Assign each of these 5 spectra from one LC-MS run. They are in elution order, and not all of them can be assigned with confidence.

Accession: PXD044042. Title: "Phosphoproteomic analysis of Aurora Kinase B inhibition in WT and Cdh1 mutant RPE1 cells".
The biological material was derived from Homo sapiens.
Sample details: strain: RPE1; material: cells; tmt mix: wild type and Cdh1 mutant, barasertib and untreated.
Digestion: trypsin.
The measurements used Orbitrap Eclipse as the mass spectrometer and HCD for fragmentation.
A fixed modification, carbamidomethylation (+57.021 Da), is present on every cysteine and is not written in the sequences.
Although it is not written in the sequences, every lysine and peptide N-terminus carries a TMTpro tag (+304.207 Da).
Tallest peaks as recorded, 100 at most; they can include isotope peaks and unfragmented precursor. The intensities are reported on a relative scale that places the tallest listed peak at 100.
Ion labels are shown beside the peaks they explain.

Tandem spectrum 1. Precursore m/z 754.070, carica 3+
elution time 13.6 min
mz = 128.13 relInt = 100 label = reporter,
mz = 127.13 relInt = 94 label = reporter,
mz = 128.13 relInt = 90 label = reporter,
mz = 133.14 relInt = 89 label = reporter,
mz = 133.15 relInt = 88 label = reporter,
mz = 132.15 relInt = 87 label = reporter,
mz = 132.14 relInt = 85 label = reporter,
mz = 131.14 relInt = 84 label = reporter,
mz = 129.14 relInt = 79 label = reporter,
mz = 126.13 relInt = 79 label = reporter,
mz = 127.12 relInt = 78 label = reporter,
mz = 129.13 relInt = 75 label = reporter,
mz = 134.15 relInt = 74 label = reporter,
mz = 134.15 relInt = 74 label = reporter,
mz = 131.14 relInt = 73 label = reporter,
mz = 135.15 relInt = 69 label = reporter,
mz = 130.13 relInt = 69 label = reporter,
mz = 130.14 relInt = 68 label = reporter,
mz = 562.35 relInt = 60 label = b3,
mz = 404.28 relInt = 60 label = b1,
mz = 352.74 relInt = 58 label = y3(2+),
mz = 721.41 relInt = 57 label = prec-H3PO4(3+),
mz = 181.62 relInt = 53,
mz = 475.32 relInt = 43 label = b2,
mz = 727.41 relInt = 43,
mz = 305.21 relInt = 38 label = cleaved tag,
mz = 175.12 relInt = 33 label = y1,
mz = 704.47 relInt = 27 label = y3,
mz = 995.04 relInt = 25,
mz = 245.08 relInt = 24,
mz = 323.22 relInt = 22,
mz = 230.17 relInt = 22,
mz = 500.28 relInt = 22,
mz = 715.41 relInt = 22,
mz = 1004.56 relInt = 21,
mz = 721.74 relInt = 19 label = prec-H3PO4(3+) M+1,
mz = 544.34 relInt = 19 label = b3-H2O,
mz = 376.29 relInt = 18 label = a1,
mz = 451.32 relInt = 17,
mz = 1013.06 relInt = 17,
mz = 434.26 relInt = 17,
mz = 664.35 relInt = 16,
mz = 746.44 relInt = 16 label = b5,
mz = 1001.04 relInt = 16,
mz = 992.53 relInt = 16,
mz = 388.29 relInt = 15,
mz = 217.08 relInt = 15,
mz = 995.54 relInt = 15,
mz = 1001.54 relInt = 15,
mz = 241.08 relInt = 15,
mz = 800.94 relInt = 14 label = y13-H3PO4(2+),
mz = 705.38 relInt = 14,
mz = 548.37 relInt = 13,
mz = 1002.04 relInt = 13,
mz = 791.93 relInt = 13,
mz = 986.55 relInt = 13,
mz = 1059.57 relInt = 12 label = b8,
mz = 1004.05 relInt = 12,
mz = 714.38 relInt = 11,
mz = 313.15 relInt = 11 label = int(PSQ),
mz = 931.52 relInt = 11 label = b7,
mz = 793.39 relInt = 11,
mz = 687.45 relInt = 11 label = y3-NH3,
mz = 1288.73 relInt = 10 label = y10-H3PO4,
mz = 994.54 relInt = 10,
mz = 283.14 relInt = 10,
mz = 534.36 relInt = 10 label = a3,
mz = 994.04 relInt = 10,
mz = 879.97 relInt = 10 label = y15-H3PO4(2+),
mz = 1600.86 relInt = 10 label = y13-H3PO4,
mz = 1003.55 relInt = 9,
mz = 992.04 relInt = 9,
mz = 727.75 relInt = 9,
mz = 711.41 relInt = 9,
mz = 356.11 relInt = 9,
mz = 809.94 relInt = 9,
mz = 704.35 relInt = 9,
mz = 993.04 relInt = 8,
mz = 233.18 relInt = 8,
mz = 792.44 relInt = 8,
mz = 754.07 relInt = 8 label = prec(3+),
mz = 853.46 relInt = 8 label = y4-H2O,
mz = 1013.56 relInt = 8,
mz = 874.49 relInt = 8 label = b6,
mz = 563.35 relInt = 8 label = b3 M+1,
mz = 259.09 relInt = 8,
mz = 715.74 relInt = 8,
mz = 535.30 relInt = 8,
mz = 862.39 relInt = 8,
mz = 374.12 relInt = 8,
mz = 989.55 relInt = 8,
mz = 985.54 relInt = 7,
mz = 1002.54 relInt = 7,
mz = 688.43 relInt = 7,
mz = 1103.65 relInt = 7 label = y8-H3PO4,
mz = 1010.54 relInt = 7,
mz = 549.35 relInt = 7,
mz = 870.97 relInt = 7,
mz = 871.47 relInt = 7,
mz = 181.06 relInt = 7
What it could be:
1. VASPSQGQVGSSS[+79.9663]PKR - strong, 85%
2. VASPSQGQVGSS[+79.9663]SPKR - very weak, 10%
Same sequence; the site is what is uncertain.

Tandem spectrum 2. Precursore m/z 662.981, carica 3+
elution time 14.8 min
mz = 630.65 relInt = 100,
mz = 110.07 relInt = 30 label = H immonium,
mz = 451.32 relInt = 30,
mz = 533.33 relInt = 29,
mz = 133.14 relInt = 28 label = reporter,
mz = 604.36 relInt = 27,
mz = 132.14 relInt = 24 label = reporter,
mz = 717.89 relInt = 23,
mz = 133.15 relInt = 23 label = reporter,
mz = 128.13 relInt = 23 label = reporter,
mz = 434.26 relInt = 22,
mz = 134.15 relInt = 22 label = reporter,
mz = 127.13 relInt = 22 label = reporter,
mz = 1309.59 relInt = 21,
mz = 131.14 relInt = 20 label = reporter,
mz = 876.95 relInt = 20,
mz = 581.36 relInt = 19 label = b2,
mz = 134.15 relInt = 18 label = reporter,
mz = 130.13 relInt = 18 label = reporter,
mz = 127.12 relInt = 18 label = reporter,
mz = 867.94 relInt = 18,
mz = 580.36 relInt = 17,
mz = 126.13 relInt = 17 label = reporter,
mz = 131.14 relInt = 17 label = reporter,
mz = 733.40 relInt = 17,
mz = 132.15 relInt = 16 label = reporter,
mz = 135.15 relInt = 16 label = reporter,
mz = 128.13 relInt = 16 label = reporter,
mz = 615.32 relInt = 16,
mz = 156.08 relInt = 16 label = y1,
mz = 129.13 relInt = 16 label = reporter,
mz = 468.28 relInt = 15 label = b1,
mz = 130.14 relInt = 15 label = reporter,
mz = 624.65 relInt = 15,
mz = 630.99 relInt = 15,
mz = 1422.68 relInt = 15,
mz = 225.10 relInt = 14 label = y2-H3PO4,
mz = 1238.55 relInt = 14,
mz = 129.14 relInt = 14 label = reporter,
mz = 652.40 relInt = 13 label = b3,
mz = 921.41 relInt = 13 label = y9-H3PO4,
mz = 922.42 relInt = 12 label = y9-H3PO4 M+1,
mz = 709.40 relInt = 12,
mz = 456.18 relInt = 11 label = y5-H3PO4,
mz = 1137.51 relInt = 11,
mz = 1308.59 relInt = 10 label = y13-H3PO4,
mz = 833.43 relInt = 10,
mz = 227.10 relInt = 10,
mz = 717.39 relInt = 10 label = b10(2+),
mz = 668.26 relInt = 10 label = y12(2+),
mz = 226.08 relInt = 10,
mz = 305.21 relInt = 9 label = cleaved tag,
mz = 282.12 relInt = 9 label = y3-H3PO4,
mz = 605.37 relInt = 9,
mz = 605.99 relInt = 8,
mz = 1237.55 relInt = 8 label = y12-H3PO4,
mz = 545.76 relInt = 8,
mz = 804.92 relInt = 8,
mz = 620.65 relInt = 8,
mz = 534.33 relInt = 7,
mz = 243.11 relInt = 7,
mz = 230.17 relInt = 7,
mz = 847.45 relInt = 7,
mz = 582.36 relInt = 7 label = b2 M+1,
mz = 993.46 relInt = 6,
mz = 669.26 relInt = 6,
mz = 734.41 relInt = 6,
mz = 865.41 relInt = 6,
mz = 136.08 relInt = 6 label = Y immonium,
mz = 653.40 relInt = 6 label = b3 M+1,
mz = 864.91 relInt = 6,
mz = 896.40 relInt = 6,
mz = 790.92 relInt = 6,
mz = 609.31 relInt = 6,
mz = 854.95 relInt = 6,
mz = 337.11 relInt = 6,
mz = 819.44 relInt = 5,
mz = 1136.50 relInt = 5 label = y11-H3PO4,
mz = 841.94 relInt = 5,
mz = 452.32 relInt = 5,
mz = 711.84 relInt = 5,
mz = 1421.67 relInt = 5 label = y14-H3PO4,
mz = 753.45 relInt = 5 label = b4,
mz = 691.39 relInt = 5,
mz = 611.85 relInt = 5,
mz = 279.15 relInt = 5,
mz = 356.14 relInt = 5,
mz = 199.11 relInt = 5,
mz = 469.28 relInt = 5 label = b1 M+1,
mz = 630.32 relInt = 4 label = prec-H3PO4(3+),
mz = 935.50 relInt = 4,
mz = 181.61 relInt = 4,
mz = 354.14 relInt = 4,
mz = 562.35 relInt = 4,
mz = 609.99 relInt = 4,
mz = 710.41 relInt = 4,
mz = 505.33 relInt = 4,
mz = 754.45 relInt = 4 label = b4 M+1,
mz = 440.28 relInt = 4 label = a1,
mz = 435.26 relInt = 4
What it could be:
1. YLATSQPRPDSSGS[+79.9663]H - weak, 40%
2. YLATSQPRPDSS[+79.9663]GSH - very weak, 35%
3. YLATSQPRPDS[+79.9663]SGSH - very weak, 25%
Same sequence; the site is what is uncertain.

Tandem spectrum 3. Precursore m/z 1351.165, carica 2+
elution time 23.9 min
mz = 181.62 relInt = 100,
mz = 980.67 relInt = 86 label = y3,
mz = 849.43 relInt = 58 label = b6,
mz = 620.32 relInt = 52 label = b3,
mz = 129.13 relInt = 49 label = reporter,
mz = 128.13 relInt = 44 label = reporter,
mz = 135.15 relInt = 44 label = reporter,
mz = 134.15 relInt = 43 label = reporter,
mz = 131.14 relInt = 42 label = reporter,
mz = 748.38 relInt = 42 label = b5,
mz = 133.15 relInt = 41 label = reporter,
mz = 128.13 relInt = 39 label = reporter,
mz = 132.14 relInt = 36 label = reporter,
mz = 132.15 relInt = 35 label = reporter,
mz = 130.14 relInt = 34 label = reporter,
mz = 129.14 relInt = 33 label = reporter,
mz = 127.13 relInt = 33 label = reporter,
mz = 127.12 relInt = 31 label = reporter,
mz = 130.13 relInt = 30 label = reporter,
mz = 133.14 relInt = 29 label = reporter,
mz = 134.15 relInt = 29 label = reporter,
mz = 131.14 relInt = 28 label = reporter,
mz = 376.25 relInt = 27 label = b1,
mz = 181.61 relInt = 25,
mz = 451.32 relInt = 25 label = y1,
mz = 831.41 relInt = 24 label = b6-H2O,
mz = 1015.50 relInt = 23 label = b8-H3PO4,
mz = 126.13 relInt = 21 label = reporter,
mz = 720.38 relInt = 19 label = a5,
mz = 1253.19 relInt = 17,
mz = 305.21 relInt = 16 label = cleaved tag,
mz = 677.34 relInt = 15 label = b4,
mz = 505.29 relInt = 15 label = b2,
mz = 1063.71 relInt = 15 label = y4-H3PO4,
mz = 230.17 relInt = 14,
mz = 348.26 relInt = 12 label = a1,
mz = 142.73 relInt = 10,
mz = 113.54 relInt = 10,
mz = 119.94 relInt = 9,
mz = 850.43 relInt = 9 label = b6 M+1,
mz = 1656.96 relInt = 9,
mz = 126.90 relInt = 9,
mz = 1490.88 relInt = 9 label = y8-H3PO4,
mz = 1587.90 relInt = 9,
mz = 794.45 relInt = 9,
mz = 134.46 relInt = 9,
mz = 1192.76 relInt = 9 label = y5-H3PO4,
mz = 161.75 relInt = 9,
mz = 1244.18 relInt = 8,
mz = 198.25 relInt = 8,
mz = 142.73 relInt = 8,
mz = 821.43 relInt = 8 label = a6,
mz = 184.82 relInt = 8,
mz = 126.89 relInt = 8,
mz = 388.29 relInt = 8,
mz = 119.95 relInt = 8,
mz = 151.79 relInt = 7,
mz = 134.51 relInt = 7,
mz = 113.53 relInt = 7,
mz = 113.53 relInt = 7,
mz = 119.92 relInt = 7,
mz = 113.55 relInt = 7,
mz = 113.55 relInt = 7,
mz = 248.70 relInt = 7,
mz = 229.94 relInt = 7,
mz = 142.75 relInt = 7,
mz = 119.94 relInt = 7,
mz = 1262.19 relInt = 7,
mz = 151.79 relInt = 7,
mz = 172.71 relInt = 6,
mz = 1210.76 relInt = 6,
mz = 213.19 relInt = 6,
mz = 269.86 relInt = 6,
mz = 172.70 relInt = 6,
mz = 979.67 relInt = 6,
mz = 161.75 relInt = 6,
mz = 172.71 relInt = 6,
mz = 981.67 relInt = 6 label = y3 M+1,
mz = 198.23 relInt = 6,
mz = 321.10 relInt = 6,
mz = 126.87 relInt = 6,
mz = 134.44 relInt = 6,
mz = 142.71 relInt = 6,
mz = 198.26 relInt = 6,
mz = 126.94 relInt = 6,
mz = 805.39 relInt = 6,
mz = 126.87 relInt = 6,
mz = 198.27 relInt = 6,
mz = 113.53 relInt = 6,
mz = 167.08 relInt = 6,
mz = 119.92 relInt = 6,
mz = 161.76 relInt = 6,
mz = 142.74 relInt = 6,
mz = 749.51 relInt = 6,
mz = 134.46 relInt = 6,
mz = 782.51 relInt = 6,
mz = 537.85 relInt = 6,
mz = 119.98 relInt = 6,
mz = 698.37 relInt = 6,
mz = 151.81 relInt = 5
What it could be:
1. AEDGATPS[+79.9663]PSNET[+79.9663]PKK - strong, 85%
2. AEDGATPS[+79.9663]PS[+79.9663]NETPKK - very weak, 10%
Same sequence; the site is what is uncertain.

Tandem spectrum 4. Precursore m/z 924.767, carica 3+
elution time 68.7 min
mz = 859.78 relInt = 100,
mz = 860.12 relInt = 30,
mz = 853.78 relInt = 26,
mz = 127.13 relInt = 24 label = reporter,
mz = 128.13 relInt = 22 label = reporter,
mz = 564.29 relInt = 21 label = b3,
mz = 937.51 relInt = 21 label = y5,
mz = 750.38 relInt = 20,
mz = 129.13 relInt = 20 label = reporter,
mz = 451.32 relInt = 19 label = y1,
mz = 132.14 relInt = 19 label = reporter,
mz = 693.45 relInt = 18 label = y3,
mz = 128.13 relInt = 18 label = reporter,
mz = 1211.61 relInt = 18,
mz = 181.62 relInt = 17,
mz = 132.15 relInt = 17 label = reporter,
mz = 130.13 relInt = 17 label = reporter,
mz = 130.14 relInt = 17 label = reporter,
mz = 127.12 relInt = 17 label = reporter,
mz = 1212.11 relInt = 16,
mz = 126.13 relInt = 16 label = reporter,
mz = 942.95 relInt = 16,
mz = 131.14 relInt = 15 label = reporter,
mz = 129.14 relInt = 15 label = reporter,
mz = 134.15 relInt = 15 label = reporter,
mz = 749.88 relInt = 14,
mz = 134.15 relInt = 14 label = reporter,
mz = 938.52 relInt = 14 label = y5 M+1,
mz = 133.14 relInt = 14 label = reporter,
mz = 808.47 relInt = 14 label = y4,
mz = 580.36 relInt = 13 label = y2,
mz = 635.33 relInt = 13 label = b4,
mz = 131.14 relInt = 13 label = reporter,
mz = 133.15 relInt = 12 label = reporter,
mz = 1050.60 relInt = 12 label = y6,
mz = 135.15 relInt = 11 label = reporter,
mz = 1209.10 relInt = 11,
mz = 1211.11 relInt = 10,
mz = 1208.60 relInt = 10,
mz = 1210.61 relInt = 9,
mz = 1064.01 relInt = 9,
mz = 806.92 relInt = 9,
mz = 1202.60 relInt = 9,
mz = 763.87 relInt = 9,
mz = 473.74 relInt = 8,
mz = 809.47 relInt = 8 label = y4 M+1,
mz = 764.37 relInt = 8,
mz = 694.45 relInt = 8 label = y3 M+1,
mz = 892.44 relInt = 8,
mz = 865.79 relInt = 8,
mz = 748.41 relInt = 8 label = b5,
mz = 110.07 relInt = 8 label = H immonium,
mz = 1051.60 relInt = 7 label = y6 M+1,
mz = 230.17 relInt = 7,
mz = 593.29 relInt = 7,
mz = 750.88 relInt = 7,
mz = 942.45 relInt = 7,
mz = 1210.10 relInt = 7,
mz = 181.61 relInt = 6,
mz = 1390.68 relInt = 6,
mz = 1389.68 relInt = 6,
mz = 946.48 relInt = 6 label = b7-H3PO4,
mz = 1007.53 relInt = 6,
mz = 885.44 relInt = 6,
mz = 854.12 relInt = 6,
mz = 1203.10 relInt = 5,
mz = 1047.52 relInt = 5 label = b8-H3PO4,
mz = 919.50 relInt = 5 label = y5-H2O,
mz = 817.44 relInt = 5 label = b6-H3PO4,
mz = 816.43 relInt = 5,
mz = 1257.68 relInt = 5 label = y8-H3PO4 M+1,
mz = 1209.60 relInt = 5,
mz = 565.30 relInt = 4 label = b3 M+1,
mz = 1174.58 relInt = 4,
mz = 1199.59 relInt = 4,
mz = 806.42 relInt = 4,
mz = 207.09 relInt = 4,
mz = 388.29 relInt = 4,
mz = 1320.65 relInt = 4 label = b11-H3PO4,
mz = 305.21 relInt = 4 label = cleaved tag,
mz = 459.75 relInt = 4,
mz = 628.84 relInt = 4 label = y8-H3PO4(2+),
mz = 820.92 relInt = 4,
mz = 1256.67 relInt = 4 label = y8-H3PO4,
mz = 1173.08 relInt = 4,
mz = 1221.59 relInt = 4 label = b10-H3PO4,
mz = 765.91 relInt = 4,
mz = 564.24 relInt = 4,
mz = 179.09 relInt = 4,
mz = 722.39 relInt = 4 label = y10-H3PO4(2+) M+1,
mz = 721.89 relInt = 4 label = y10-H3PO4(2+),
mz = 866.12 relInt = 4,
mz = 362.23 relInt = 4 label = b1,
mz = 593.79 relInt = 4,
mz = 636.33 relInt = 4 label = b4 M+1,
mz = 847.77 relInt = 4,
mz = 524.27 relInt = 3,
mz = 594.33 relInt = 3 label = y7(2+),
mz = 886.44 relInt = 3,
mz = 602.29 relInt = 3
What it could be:
1. GSDALS[+79.9663]ETSSVS[+79.9663]HIEDLEK - very strong, 98%

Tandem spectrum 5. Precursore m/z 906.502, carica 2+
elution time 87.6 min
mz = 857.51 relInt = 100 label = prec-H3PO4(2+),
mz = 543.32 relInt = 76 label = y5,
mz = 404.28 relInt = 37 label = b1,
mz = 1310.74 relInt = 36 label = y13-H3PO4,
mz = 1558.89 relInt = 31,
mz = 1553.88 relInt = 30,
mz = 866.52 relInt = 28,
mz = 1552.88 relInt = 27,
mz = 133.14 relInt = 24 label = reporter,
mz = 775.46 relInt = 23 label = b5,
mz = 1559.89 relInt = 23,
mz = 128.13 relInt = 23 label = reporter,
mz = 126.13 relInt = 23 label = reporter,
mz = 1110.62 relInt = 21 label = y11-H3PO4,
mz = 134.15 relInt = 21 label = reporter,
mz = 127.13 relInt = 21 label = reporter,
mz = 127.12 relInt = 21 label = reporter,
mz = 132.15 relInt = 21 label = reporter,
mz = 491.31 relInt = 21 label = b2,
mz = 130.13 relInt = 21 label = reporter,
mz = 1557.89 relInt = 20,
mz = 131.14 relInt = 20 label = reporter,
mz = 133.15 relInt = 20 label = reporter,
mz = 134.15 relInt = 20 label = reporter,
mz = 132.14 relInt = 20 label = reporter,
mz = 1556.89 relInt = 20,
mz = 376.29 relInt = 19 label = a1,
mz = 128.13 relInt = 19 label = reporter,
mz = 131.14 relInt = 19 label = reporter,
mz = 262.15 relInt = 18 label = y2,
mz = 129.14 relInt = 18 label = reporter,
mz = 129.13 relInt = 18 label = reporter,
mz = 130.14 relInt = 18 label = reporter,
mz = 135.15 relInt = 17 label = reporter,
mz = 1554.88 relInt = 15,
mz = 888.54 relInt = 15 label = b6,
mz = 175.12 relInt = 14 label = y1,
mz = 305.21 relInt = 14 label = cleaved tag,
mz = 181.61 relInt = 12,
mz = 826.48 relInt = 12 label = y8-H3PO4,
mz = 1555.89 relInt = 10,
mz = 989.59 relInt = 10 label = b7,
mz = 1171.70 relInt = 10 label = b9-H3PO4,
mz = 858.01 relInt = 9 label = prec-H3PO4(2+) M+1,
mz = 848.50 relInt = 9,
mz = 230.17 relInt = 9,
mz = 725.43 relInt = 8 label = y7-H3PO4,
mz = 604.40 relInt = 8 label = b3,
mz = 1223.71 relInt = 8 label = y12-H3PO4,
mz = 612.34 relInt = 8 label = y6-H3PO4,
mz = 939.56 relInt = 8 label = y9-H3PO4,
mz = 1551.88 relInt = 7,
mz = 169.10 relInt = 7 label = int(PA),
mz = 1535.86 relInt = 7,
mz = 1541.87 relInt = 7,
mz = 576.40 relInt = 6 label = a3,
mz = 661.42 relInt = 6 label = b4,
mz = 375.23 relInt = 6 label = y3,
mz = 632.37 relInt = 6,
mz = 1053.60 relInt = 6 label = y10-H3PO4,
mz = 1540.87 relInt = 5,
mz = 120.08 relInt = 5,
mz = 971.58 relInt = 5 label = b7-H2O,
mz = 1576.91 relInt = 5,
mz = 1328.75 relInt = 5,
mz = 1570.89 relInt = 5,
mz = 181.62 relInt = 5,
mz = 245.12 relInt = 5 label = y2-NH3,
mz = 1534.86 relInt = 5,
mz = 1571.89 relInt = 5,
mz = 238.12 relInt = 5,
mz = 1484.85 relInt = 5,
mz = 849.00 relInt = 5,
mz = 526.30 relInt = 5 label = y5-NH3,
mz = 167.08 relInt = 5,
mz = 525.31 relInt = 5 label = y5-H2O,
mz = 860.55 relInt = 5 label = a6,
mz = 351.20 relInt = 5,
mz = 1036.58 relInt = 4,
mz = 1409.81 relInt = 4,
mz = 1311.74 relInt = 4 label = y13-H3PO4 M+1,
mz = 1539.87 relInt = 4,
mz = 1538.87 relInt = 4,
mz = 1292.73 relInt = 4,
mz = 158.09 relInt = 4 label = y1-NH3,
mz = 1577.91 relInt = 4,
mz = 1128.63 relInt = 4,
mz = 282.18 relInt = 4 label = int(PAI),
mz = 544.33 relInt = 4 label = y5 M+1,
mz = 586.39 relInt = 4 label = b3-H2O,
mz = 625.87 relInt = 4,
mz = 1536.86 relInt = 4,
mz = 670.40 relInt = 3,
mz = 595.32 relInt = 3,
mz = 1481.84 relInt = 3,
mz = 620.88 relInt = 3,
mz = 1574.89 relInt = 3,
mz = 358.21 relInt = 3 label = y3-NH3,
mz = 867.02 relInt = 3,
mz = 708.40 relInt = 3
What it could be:
1. VSIGNITLS[+79.9663]PAISR - very strong, 99%